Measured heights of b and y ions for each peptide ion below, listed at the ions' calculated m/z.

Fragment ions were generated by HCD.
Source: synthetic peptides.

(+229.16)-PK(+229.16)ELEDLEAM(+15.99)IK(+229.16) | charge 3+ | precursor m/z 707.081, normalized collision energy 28
318.701 2 y3 2+
342.744 3 b2 2+
354.220 4 y4 2+
376.276 32 y1
407.265 16 b3 2+
463.807 11 b4 2+
475.283 1 y6 2+
489.360 21 y2
528.329 18 b5 2+
585.842 100 b6 2+
636.395 10 y3
642.384 33 b7 2+
742.424 32 b9 2+
815.942 12 b10 2+
836.475 6 y5
872.484 5 b11 2+
949.559 16 y6
1064.586 2 y7
1170.677 1 b6
1193.629 1 y8

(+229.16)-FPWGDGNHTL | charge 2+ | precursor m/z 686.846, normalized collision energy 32
233.150 18 y2
370.208 29 y3
377.239 100 b1
450.204 5 y8 2+
474.291 7 b2
541.273 18 y5
570.775 92 b8 2+
621.299 71 b9 2+
660.371 15 b3
713.321 9 y7
717.392 8 b4
832.419 44 b5
889.441 12 b6
996.453 17 y9
1003.484 74 b7

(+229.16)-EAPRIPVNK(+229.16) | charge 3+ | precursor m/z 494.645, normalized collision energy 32
342.206 100 b4 2+
343.724 57 y4 2+
359.213 27 b1
376.276 18 y1
398.748 20 b5 2+
400.266 5 y5 2+
430.250 38 b2
447.274 3 b6 2+
490.319 82 y2
496.808 8 b7 2+
526.843 15 y7 2+
553.830 19 b8 2+
562.361 55 y8 2+
589.387 24 y3
686.440 87 y4
799.524 16 y5

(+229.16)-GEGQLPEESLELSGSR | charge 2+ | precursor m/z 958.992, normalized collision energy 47
175.119 41 y1
262.151 7 y2
287.192 30 b1
319.172 11 y3
406.204 13 y4
416.234 46 b2
473.256 45 b3
519.289 20 y5
601.314 100 b4
648.331 4 y6
714.398 40 b5
761.415 3 y7
848.447 8 y8
940.494 4 b7
977.490 4 y9
1069.536 3 b8
1156.568 1 b9
1203.585 4 y11

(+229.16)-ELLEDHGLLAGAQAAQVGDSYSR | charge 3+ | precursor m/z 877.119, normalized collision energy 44
175.119 13 y1
262.151 4 y2
359.213 23 b1
425.214 3 y3
472.297 28 b2
483.758 28 b6 2+
512.269 48 b7 2+
527.252 1 y10 2+
568.811 5 b8 2+
585.381 21 b3
625.353 1 b9 2+
684.295 4 y6
689.382 1 b11 2+
714.424 24 b4
783.363 3 y7
829.450 100 b5
911.422 1 y8
966.509 1 b6
982.459 4 y9
1023.531 4 b7
1053.496 3 y10
1181.555 1 y11
1252.592 1 y12
1309.613 2 y13
1380.650 2 y14

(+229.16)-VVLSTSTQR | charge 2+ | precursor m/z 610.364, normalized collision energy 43
175.119 100 y1
303.178 7 y2
329.239 43 b1
428.307 33 b2
446.248 3 y8 2+
491.257 4 y4
541.391 19 b3
592.305 3 y5
628.423 12 b4
679.337 6 y6
729.471 4 b5
792.421 5 y7
816.503 2 b6
891.489 10 y8

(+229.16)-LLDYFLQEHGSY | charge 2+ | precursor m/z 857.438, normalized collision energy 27
343.254 6 b1
456.338 5 b2
463.194 38 y4
571.365 38 b3
592.236 9 y5
694.874 74 b9 2+
720.295 11 y6
723.385 78 b10 2+
734.429 13 b4
766.901 88 b11 2+
833.379 6 y7
881.497 40 b5
994.581 49 b6
1122.640 55 b7
1143.510 22 y9
1251.682 100 b8

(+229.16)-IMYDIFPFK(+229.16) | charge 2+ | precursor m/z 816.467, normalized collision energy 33
343.254 46 b1
376.276 27 y1
474.295 30 b2
523.344 5 y2
620.397 100 y3
637.358 13 b3
752.385 76 b4
767.465 40 y4
865.469 38 b5
880.549 33 y5
995.576 13 y6
1012.538 37 b6
1109.590 2 b7
1158.640 14 y7
1256.659 3 b8
1289.680 18 y8

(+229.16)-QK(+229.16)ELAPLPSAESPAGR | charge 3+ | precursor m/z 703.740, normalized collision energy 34
175.119 5 y1
358.247 4 b2 2+
400.230 6 y4
422.768 37 b3 2+
436.217 24 y9 2+
479.310 49 b4 2+
487.262 18 y5
492.759 1 y10 2+
514.829 100 b5 2+
541.285 2 y11 2+
563.355 27 b6 2+
616.305 4 y6
619.897 56 b7 2+
668.424 1 b8 2+
687.342 7 y7
711.940 4 b9 2+
715.487 1 b2
747.458 2 b10 2+
774.374 8 y8
811.980 5 b11 2+
844.529 3 b3
871.427 41 y9
876.496 2 y15 2+
957.613 4 b4
968.051 1 b15 2+
984.511 3 y10
1028.651 8 b5
1081.564 17 y11
1152.601 3 y12
1238.787 3 b7
1265.685 1 y13